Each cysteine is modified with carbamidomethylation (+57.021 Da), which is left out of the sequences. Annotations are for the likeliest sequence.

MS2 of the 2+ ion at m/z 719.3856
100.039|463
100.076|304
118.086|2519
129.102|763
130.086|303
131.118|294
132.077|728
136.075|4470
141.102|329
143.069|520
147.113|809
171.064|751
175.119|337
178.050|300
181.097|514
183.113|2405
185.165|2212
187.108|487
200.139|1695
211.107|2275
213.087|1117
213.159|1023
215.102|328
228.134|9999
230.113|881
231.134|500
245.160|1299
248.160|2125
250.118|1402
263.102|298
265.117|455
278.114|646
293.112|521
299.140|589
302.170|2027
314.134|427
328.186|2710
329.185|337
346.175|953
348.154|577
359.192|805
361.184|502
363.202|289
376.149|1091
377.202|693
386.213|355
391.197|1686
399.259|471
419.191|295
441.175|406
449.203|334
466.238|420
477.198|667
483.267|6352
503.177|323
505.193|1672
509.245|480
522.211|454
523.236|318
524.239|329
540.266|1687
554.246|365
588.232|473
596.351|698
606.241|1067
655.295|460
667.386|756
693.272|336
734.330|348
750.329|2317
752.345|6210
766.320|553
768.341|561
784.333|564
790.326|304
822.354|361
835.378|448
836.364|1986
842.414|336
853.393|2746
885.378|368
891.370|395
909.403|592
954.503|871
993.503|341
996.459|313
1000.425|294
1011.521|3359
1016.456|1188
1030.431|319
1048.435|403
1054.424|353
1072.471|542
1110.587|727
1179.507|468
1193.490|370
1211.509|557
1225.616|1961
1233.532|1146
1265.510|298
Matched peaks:
483.267 → y4
1011.521 → y10
328.186 → b3
185.165 → a2
1225.616 → y12
213.159 → b2
954.503 → y9
667.386 → y6
1110.587 → y11
596.351 → y5
466.238 → y4-NH3
386.213 → y3
993.503 → y10-H2O
175.119 → y1
Sequence: IVDVGTGEALPPNR
Confidence in the match: 0.99
Not ruled out: none
Modifications: none
Calculated mass: 1436.7623 Da
Precursor error: -4.0 ppm
Intensity explained: 21%
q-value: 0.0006
Observed mass: 1436.757 Da

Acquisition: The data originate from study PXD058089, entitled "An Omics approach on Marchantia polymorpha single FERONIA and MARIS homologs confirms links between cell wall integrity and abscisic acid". Source organism: Marchantia polymorpha. The sample: run type: fraction series; material: thallus with rhizoids; pooled conditions: Tak-1, Tak-2, Mpfer-1, Mpmri-1; extract: strong cation exchange fractionation; fraction: SCX fraction 5. Cleaved with trypsin. Setup: Q Exactive Plus, HCD.